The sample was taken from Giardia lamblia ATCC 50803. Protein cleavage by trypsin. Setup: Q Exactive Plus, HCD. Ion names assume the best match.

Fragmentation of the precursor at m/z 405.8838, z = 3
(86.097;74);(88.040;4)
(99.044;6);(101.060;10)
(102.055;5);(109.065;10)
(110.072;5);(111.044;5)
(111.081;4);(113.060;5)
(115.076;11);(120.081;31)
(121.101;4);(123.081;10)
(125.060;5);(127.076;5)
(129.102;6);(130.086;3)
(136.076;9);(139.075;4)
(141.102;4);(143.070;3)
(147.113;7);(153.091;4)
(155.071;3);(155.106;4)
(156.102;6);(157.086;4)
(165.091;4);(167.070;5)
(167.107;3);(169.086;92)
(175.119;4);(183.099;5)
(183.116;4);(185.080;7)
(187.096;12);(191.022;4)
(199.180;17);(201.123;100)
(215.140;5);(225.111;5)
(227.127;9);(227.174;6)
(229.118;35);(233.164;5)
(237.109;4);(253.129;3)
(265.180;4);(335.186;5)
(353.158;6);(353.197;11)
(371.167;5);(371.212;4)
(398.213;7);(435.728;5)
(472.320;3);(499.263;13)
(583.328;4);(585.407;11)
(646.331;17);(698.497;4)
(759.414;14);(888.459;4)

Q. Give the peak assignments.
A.
ion	m/z
Imm-L/I	86.10
a1	88.04
Imm-E	102.06
Imm-H	110.07
Imm-F	120.08
y1-H2O	129.10
y1-NH3	130.09
y1	147.11
a2	201.12
b2	229.12
internal-TGGH	353.16
y4	398.21
y8-H2O 2+	435.73
y5	499.26
y6	646.33
y7	759.41
y8	888.46

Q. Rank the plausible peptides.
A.
* DIVEIFTGGHK (firm)